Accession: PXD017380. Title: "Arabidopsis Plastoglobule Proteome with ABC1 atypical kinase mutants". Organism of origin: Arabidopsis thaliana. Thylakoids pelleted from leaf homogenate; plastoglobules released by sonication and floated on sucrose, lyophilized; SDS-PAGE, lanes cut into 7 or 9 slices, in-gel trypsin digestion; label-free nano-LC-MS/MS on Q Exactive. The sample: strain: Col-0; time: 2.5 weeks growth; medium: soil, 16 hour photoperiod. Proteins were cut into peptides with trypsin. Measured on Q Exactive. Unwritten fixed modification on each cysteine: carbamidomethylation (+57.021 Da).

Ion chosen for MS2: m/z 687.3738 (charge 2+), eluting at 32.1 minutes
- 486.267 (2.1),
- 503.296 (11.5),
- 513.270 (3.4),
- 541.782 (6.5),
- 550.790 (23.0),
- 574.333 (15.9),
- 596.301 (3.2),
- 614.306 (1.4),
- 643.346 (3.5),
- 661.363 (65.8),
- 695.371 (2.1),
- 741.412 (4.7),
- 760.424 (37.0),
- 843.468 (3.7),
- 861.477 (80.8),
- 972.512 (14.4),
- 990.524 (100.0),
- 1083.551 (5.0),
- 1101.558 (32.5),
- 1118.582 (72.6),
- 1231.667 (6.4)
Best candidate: AAIQETVSATLNR [almost certain]
Mods: none
Formula: C57H100N18O21
Theoretical neutral mass: 1372.7310 Da
Matched intensity: 97%
Bonds covered: 9 of 12
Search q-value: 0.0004
Peak identities: y4 = 503.30; y5 = 574.33; y6 = 661.36; y7 = 760.42; y8 = 861.48; y9 = 990.52; y10 = 1118.58; y11 = 1231.67; b5 = 513.27; b6 = 614.31; b10 = 972.51; y4-NH3 = 486.27; y6-H2O = 643.35; y8-H2O = 843.47; y10-NH3 = 1101.56; y10-H2O 2+ = 550.79; b6-H2O = 596.30; b7-H2O = 695.37